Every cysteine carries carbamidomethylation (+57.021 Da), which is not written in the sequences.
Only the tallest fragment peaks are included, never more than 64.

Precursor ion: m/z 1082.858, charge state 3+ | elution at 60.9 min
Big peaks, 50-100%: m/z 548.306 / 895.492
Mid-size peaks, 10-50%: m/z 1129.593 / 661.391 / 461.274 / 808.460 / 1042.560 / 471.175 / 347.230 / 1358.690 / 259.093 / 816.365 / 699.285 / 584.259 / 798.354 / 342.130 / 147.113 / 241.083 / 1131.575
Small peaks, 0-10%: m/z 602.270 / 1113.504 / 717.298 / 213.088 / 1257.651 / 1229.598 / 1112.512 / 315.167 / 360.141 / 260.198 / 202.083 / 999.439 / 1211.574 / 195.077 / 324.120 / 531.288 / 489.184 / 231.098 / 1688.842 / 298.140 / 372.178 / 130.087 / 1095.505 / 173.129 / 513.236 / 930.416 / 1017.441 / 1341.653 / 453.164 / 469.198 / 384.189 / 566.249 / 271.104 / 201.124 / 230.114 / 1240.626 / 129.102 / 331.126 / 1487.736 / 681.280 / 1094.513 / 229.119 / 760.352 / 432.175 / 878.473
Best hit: ETEELDVNSLVESINSETQSFSFISNSLK
Conf.: almost certain, 99%
Elemental formula: C139H220N34O55 | Explained intensity: 88% | Backbone bonds with an ion: 22 of 28 | Taxon: Homo sapiens | Precursor neutral mass: 3245.552 Da
Peak annotations:
129.102 → y1-H2O+
130.087 → y1-NH3+
147.113 → y1+
173.129 → internal-SL-CO
201.124 → internal-SL
202.083 → internal-NS
213.088 → b2-H2O+
229.119 → internal-LD
230.114 → internal-TQ
231.098 → b2+
241.083 → internal-EE-H2O
259.093 → internal-EE
260.198 → y2+
315.167 → internal-NSL
331.126 → internal-NSE
342.130 → b3-H2O+
347.230 → y3+
360.141 → b3+
372.178 → internal-EEL
432.175 → internal-NSET
461.274 → y4+
471.175 → b4-H2O+
489.184 → b4+
548.306 → y5+
584.259 → b5-H2O+
602.270 → b5+
661.391 → y6+
699.285 → b6-H2O+
717.298 → b6+
798.354 → b7-H2O+
808.460 → y7+
816.365 → b7+
878.473 → y8-NH3+
895.492 → y8+
930.416 → b8+
999.439 → b9-H2O+
1017.441 → b9+
1042.560 → y9+
1112.512 → b10-H2O+
1113.504 → b10-NH3+
1129.593 → y10+
1211.574 → b11-H2O+
1229.598 → b11+
1240.626 → y11-NH3+
1257.651 → y11+
1358.690 → y12+
1487.736 → y13+

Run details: The sample analysed here came from Homo sapiens. The peptides result from digestion with trypsin. Peptides were fragmented with HCD.